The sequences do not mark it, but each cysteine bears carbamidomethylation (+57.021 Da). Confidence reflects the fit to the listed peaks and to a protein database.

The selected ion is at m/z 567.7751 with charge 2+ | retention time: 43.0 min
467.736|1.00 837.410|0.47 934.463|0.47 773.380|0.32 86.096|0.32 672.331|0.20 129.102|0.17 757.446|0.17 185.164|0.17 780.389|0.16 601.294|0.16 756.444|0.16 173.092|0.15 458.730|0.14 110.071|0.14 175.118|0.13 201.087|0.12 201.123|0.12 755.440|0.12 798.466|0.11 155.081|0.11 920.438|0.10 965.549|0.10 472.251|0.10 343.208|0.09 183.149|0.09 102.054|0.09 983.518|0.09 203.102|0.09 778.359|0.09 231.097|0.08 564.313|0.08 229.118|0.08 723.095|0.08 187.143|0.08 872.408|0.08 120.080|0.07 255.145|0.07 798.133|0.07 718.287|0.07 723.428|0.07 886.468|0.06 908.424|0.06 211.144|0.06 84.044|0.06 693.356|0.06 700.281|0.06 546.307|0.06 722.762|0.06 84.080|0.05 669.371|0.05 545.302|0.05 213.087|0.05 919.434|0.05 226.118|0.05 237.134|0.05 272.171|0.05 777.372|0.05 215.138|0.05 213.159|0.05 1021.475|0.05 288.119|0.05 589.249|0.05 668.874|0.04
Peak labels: y1 +R = 175.12, y4 +ELF = 564.31, y5 +E = 693.36, y6 +S = 780.39, y7 +G = 837.41, y8 +P = 934.46, y8++ = 467.74, b2 +AE = 201.09, b7 = 700.28, y4-H2O = 546.31, y8-H2O++ = 458.73, a2 = 173.09, int(PG) = 155.08, imm E-H2O = 84.04, imm L/I = 86.10, imm E = 102.05, imm F = 120.08
Peptide: AEPGSEELFR
Reliability: 99%
Calculated monoisotopic mass: 1133.5353 Da
Mass error: +0.3 ppm
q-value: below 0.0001
Measured neutral mass: 1133.536 Da
Order not shown by the fragments: A1-E2, L8-F9

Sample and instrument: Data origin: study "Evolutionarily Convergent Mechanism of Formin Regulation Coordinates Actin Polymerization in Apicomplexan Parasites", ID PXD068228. In terms of species, the sample is from Toxoplasma gondii ME49. Sample details: strain: ME49; extract: in-gel tryptic digest. Proteolysis: trypsin. MS instrument: Orbitrap Eclipse.